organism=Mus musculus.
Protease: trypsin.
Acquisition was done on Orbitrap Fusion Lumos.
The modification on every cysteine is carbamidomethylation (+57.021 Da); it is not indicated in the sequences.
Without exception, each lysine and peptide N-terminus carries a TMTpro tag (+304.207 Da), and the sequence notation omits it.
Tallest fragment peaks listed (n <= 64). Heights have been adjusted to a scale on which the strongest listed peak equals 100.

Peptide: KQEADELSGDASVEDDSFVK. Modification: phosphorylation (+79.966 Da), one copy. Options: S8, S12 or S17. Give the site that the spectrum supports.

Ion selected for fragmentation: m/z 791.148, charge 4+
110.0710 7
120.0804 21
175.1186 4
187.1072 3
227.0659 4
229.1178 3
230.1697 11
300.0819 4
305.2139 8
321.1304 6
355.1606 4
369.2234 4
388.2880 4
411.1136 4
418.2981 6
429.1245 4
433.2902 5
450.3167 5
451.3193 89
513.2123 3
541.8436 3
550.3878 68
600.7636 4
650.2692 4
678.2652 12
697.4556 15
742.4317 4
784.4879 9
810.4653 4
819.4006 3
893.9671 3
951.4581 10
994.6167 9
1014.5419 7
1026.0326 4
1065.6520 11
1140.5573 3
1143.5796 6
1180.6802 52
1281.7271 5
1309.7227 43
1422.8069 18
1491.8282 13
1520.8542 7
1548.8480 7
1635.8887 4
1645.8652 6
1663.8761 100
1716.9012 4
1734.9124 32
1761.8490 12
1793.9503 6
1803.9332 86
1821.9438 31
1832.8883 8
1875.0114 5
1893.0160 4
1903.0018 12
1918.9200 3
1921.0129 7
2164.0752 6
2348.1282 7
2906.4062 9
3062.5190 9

Putting the modification on S8 matches b10 at 1761.8490 and b11 at 1832.8883; putting it on S12 does not. Ion(s) y4 at 784.4879, b10 at 1761.8490 and b11 at 1832.8883: match for S8, no match for S17. Site = S8; peptide = KQEADELS[+79.9663]GDASVEDDSFVK.

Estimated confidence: confident
Ion assignments: Imm-F 120.0804, int SV 187.1072, int VE 229.1178, tag ion 305.2139, b2++ 433.2902, y1 451.3193, y2 550.3878, y3 697.4556, y4 784.4879, b12-H2O++ 951.4581, b3 994.6167, y6 1014.5419, b4 1065.6520, b16-H3PO4++ 1140.5573, y7 1143.5796, b5 1180.6802, a6 1281.7271, b6 1309.7227, b7 1422.8069, b8-H3PO4 1491.8282, b9-H3PO4 1548.8480, b10-H3PO4 1663.8761, b11-H3PO4 1734.9124, b10 1761.8490, b12-H3PO4 1821.9438, b11 1832.8883, b13-H3PO4 1921.0129